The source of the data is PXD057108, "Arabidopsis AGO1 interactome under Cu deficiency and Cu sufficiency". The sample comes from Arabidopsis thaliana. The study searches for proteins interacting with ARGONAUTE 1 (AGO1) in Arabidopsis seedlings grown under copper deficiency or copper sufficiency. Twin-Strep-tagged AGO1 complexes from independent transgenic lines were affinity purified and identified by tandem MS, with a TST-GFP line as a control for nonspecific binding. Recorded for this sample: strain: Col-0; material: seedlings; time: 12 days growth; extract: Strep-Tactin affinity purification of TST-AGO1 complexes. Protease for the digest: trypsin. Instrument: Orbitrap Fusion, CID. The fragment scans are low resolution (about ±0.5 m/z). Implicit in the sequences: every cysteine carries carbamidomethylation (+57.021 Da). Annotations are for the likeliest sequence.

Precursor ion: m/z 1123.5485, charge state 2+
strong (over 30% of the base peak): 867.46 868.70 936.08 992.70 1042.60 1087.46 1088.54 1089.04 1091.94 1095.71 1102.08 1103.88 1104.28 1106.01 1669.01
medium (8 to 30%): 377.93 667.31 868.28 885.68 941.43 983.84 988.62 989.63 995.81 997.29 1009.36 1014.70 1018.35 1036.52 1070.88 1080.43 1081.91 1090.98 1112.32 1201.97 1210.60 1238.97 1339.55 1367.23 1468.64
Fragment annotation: 867.46 (y8); 1095.71 (y10 +LD); 1210.60 (y11 +D); 1339.55 (y12 +E); 1468.64 (y13 +E); 1669.01 (y15 +TV); 885.68 (y16(2+) +T); 936.08 (y17(2+) +T); 992.70 (y18(2+) +L); 1036.52 (b9); 983.84 (y18-H2O(2+)); 868.28 (y8 13C)
First choice: VYLTTTVEEDLDTRGGGYEK [high, 90%]
Mods: none | Cleavages seen: 9 of 19 | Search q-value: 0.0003 | Observed mass: 2245.082 Da | Residues the ladder does not order: V1-Y2, T6-V7, L11-D12, T13-K20